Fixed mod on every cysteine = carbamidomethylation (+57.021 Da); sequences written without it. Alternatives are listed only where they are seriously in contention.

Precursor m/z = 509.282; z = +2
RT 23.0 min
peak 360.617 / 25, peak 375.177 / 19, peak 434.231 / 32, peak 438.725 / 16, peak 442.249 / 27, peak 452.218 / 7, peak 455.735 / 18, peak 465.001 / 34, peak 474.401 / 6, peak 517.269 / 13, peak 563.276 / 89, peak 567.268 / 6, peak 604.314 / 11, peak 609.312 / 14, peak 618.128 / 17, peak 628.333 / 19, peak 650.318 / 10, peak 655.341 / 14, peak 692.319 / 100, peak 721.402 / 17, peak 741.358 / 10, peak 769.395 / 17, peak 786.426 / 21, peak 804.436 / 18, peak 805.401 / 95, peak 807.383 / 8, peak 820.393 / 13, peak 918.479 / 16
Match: VLLEESTAR
Chance of being right: 0.99
Mods: none; Calculated mass: 1016.5502 Da; Share of listed intensity explained: 48%; Backbone bonds with an ion: 5 of 8; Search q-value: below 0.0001; Species: Bos taurus; Neutral mass: 1016.549 Da; Residues the ladder does not order: S6-R9
Interpreted peaks:
434.231	y_4+
563.276	y_5+
692.319	y_6+
805.401	y_7+
918.479	y_8+

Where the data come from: Taxonomy: Bos taurus. The protease used was trypsin. The mass spectrometer used for acquisition was timsTOF.